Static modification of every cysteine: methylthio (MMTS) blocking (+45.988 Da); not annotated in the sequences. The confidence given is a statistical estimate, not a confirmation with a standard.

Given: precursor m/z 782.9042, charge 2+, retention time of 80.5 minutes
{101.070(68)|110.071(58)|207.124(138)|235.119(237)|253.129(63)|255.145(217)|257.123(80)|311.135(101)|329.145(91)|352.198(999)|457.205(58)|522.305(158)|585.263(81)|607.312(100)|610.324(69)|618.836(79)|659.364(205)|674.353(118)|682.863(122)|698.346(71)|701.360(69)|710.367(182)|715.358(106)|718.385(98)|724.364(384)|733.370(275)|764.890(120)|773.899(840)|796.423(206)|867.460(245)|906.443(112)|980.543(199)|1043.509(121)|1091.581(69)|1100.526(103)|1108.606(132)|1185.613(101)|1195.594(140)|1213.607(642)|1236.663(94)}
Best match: EAQQQLAHHGLPHV (prob. 99%)
Theoretical neutral mass: 1563.7906 Da
Mass error: +2.1 ppm
Bond coverage: 13 of 13
Source protein: Myoglobin-1 (myb-1, G3C8V8)
Protein positions: 163-176
Observed mass: 1563.794 Da
Ions assigned: 101.070 imm(Q), 110.071 imm(H), 207.124 internal-PH-CO, 235.119 internal-PH, 255.145 y2, 257.123 internal-QQ, 311.135 b3-H2O, 329.145 b3, 352.198 y3, 457.205 b4, 522.305 y5, 585.263 b5, 607.312 b11^2+, 610.324 y11-NH3^2+, 618.836 y11^2+, 659.364 y6, 674.353 y12-NH3^2+, 682.863 y12^2+, 698.346 b6, 715.358 b13-H2O^2+, 718.385 y13^2+, 724.364 b13^2+, 773.899 p-H2O^2+, 796.423 y7, 867.460 y8, 906.443 b8, 980.543 y9, 1043.509 b9, 1091.581 y10-NH3, 1100.526 b10, 1108.606 y10, 1185.613 a11, 1195.594 b11-H2O, 1213.607 b11, 1236.663 y11

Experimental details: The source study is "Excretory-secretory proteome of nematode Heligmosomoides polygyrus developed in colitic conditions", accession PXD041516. Material from Heligmosomoides polygyrus bakeri was analysed. Experimental condition: material: excretory-secretory products; time: L4 stage (6 days post infection). Protease: trypsin. The peptides were measured on LTQ Orbitrap Elite.